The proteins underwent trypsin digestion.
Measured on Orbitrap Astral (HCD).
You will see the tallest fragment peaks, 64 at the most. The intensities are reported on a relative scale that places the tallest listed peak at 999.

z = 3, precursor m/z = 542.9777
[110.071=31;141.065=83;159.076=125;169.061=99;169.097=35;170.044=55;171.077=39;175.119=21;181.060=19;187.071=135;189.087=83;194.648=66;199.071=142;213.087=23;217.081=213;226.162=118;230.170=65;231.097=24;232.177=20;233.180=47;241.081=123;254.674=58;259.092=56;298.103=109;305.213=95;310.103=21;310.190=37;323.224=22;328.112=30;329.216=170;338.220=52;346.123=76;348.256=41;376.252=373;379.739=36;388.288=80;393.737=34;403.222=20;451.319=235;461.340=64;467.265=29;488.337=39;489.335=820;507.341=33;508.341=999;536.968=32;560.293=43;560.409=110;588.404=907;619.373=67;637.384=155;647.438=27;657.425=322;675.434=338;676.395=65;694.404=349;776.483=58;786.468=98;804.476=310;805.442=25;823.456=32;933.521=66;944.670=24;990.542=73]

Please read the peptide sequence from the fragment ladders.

The precursor ion (m/z 542.9777, charge 3+) has a neutral mass of 1625.911 Da.

y ladder as read from the C-terminus, with water plus a proton (19.018) as the base:
y1 451.319: +432.301 = K(+304.21)
y2 508.341: +57.022 = G
y3 637.384: +129.043 = E
y4 694.404: +57.020 = G
Between the last y ion and the whole peptide (MH+): 932.51 = a gap that this step does not resolve

b-ion ladder, read starting at the N-terminus, from a single proton (1.007):
b1 376.252: +375.245 = A with the terminal +304.21
b2 489.335: +113.083 = L/I
b3 588.404: +99.069 = V
b4 675.434: +87.030 = S
b5 804.476: +129.042 = E
b6 933.521: +129.045 = E
b7 990.542: +57.021 = G
Remaining mass between the last b ion and MH+ - H2O: 618.37 = a gap consistent with K(+304.21) + W

Answer: the peptide is (+304.21)-ALVSEEGEGK(+304.21), with calculated mass 1625.912 Da. The masses do not tell L from I, so that choice is not read from the ladders.

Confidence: 0.99
Peak assignments: internal EG-CO at 159.076, internal EG-H2O at 169.061, internal EG at 187.071, internal SE-CO at 189.087, internal SE-H2O at 199.071, internal SE at 217.081, y1++ at 226.162, internal EE-CO at 231.097, internal EE-H2O at 241.081, y2++ at 254.674, internal EE at 259.092, cleaved tag at 305.213, y3-H2O++ at 310.190, internal SEE-H2O at 328.112, internal SEE at 346.123, a1 at 348.256, b1 at 376.252, y5-H2O++ at 403.222, y1 at 451.319, a2 at 461.340, b2 at 489.335, y2 at 508.341, precursor-H2O+++ at 536.968, a3 at 560.409, b3 at 588.404, y3-H2O at 619.373, y3 at 637.384, a4 at 647.438, b4-H2O at 657.425, b4 at 675.434, y4-H2O at 676.395, y4 at 694.404, a5 at 776.483, b5-H2O at 786.468, b5 at 804.476, y5-H2O at 805.442, b6 at 933.521, b7 at 990.542